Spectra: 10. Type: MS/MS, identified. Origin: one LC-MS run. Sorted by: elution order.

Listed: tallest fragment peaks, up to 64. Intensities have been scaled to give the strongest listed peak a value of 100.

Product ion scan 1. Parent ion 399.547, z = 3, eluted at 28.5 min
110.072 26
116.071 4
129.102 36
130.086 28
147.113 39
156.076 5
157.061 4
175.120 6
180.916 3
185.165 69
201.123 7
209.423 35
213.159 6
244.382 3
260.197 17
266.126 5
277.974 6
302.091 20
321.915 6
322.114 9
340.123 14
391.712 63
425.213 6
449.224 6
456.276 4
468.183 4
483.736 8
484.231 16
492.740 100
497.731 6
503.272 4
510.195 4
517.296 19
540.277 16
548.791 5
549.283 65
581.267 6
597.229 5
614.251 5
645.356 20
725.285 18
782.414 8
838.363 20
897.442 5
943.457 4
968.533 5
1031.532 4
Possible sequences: {"VLSDHQEQIK": "high"}
Species: Liquorilactobacillus hordei
Fragment matches: {"147.113": "y(1)", "260.197": "y(2)", "517.296": "y(4)", "645.356": "y(5)", "782.414": "y(6)", "391.712": "y(6)^2", "897.442": "y(7)", "449.224": "y(7)^2", "492.740": "y(8)^2", "549.283": "y(9)^2", "213.159": "b(2)", "129.102": "y(1)-H2O", "130.086": "y(1)-NH3", "483.736": "y(8)-H2O^2", "484.231": "y(8)-NH3^2", "540.277": "y(9)-H2O^2", "185.165": "a(2)", "201.123": "internal LS", "266.126": "internal HQ", "322.114": "internal SDH-H2O", "340.123": "internal SDH", "468.183": "internal SDHQ", "510.195": "internal DHQE", "110.072": "Imm-H"}

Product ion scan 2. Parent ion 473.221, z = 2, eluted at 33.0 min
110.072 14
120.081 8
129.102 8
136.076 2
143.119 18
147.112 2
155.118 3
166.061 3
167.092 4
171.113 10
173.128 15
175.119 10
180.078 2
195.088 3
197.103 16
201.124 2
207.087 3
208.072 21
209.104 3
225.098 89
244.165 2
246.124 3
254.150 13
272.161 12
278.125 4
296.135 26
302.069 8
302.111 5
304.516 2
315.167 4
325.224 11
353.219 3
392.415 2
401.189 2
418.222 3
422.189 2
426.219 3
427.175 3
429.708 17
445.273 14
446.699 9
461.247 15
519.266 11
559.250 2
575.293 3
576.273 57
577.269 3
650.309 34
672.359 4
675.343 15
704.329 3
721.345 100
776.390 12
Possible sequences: {"SHAMTGWR": "high"}
Fragment matches: {"175.119": "y(1)", "418.222": "y(3)", "519.266": "y(4)", "650.309": "y(5)", "721.345": "y(6)", "429.708": "y(7)^2", "225.098": "b(2)", "296.135": "b(3)", "427.175": "b(4)", "401.189": "y(3)-NH3", "207.087": "b(2)-H2O", "278.125": "b(3)-H2O", "197.103": "a(2)", "209.104": "internal HA", "110.072": "Imm-H"}

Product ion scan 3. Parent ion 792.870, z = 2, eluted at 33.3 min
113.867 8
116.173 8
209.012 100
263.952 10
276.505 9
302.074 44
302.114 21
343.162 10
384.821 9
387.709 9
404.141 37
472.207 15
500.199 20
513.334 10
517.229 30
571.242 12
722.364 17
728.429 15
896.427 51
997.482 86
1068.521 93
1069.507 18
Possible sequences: {"SSDNLATSSSSSGGSIK": "fairly high"}
Species: Liquorilactobacillus hordei
Fragment matches: {"722.364": "y(8)", "896.427": "y(10)", "997.482": "y(11)", "1068.521": "y(12)", "404.141": "b(4)", "517.229": "b(5)", "500.199": "b(5)-NH3", "571.242": "b(6)-NH3", "343.162": "internal DNL"}

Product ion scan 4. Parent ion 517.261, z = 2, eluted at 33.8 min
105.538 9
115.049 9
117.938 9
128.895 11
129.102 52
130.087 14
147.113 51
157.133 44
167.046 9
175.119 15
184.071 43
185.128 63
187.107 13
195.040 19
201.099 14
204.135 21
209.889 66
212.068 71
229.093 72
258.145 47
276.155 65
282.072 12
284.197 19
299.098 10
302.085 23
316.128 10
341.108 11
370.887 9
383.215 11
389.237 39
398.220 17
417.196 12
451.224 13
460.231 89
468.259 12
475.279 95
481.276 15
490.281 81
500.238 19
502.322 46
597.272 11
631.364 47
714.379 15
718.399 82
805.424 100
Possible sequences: {"NNSSELIEK": "high"}
Species: Liquorilactobacillus hordei
Fragment matches: {"147.113": "y(1)", "276.155": "y(2)", "389.237": "y(3)", "502.322": "y(4)", "631.364": "y(5)", "718.399": "y(6)", "805.424": "y(7)", "229.093": "b(2)", "316.128": "b(3)", "129.102": "y(1)-H2O", "130.087": "y(1)-NH3", "258.145": "y(2)-H2O", "212.068": "b(2)-NH3", "299.098": "b(3)-NH3", "201.099": "a(2)", "417.196": "internal SSEL"}

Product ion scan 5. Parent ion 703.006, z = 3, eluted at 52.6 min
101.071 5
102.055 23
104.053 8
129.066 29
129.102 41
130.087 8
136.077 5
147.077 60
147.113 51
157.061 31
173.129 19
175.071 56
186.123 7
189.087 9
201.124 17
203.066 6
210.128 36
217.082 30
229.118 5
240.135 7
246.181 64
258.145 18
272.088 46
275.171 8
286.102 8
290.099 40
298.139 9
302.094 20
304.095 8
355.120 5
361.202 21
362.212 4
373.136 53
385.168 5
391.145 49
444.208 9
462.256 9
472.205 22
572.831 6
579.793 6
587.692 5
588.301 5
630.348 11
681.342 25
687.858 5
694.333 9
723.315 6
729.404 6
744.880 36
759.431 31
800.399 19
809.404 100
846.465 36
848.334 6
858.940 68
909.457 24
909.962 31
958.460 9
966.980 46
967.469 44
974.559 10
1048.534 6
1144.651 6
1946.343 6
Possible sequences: {"SSDTVENDDGLKSPTVTDVK": "high"}
Species: Liquorilactobacillus hordei
Fragment matches: {"147.113": "y(1)", "246.181": "y(2)", "361.202": "y(3)", "462.256": "y(4)", "759.431": "y(7)", "846.465": "y(8)", "974.559": "y(9)", "1144.651": "y(11)", "572.831": "y(11)^2", "630.348": "y(12)^2", "687.858": "y(13)^2", "744.880": "y(14)^2", "809.404": "y(15)^2", "858.940": "y(16)^2", "909.457": "y(17)^2", "966.980": "y(18)^2", "175.071": "b(2)", "290.099": "b(3)", "391.145": "b(4)", "848.334": "b(8)", "723.315": "b(14)^2", "129.102": "y(1)-H2O", "130.087": "y(1)-NH3", "800.399": "y(15)-H2O^2", "958.460": "y(18)-NH3^2", "157.061": "b(2)-H2O", "272.088": "b(3)-H2O", "373.136": "b(4)-H2O", "472.205": "b(5)-H2O", "147.077": "a(2)", "173.129": "internal TV-CO", "189.087": "internal DT-CO", "201.124": "internal TV", "203.066": "internal SD", "217.082": "internal DT", "229.118": "internal VE", "444.208": "internal TVEN", "102.055": "Imm-E", "909.962": "y(17)^2 13C"}

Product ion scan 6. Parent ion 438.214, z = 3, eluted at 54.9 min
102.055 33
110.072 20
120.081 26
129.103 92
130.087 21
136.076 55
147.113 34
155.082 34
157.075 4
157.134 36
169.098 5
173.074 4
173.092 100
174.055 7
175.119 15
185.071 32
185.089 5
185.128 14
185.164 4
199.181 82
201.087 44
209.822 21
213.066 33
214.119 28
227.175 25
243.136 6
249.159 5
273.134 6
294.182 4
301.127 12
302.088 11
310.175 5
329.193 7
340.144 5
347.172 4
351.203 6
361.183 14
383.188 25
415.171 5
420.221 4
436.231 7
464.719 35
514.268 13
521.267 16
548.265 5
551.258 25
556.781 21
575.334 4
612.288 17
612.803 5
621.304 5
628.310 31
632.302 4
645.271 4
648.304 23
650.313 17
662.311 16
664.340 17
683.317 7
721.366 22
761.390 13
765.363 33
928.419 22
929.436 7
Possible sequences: {"AEALYHNYGFK": "high"}
Species: Liquorilactobacillus hordei
Fragment matches: {"147.113": "y(1)", "294.182": "y(2)", "351.203": "y(3)", "514.268": "y(4)", "628.310": "y(5)", "765.363": "y(6)", "383.188": "y(6)^2", "464.719": "y(7)^2", "521.267": "y(8)^2", "556.781": "y(9)^2", "621.304": "y(10)^2", "201.087": "b(2)", "548.265": "b(5)", "129.103": "y(1)-H2O", "130.087": "y(1)-NH3", "612.288": "y(10)-H2O^2", "173.092": "a(2)", "157.134": "internal AL-CO", "185.128": "internal AL", "415.171": "internal YHN", "102.055": "Imm-E", "110.072": "Imm-H", "120.081": "Imm-F", "136.076": "Imm-Y"}

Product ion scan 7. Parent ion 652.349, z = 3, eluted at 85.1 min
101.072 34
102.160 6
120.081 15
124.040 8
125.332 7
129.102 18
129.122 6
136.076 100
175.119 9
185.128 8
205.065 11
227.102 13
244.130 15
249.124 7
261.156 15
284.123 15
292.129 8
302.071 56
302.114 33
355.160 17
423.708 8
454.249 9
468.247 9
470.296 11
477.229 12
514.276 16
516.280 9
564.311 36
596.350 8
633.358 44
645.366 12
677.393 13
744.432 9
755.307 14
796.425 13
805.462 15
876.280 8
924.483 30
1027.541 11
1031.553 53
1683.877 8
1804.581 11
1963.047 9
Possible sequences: {"KDLLYYQPEQLGFVNK": "high"}
Species: Liquorilactobacillus hordei
Fragment matches: {"261.156": "y(2)", "564.311": "y(5)", "677.393": "y(6)", "805.462": "y(7)", "1031.553": "y(9)", "516.280": "y(9)^2", "244.130": "b(2)", "470.296": "b(4)", "633.358": "b(5)", "796.425": "b(6)", "924.483": "b(7)", "129.102": "y(1)-H2O", "227.102": "b(2)-NH3", "292.129": "internal YQ", "355.160": "internal QPE", "468.247": "internal PEQL", "101.072": "Imm-Q", "120.081": "Imm-F", "136.076": "Imm-Y"}

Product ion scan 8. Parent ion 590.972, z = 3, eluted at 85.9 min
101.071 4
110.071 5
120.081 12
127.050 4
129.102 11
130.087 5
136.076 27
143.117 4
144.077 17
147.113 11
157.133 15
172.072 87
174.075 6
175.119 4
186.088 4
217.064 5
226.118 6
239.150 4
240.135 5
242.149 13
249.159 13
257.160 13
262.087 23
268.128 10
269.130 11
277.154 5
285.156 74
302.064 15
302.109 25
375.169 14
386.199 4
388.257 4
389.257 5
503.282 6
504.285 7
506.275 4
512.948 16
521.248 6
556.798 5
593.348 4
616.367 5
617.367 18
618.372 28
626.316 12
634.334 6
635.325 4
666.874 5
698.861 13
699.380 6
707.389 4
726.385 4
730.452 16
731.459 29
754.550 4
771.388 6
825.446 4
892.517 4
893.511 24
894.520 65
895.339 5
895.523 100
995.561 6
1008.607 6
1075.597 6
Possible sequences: {"M(+15.99)NIGQVLDLHLGM(+15.99)AAR": "fairly high"}
Species: Liquorilactobacillus hordei
Fragment matches: {"175.119": "y(1)", "521.248": "y(5)", "634.334": "y(6)", "771.388": "y(7)", "386.199": "y(7)^2", "556.798": "y(10)^2", "698.861": "y(13)^2", "262.087": "b(2)", "375.169": "b(3)", "707.389": "y(7)-CH4SO", "666.874": "y(13)-CH4SO^2", "101.071": "Imm-Q", "110.071": "Imm-H"}

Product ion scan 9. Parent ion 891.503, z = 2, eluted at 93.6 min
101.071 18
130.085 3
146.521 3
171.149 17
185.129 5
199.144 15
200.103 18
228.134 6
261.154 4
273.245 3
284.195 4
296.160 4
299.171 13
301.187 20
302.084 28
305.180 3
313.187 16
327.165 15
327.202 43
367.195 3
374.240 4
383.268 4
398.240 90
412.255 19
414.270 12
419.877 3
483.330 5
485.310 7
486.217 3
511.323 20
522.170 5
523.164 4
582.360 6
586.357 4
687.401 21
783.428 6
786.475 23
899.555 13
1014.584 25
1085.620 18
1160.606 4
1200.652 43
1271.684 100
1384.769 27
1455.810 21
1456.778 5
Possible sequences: {"VVQAIADADIVTTAIGPK": "high"}
Species: Liquorilactobacillus hordei
Fragment matches: {"301.187": "y(3)", "414.270": "y(4)", "485.310": "y(5)", "586.357": "y(6)", "687.401": "y(7)", "786.475": "y(8)", "899.555": "y(9)", "1014.584": "y(10)", "1085.620": "y(11)", "1200.652": "y(12)", "1271.684": "y(13)", "1384.769": "y(14)", "1455.810": "y(15)", "199.144": "b(2)", "327.202": "b(3)", "398.240": "b(4)", "511.323": "b(5)", "582.360": "b(6)", "130.085": "y(1)-NH3", "783.428": "y(16)-H2O^2", "171.149": "a(2)", "483.330": "a(5)", "185.129": "internal AI", "200.103": "internal QA", "228.134": "internal VQ", "299.171": "internal VQA", "313.187": "internal QAI", "412.255": "internal VQAI", "101.071": "Imm-Q"}

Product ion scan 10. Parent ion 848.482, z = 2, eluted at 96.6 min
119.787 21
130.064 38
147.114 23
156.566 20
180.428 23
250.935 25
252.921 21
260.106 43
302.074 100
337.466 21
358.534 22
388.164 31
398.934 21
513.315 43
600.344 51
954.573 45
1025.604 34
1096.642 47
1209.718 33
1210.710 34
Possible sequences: {"MQQVLAALQISPQIR": "high"}
Species: Liquorilactobacillus hordei
Fragment matches: {"513.315": "y(4)", "600.344": "y(5)", "954.573": "y(8)", "1025.604": "y(9)", "1096.642": "y(10)", "1209.718": "y(11)", "260.106": "b(2)", "388.164": "b(3)"}

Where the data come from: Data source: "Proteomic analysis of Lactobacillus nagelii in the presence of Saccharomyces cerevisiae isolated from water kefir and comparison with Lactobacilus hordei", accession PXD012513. The sample: organism: Liquorilactobacillus hordei; strain: TMW 1.1822; material: whole culture cells; treatment: none (single culture); time: 10 hour; medium: water kefir medium. Peptides were produced with trypsin as the protease. Measured on Q Exactive HF (HCD).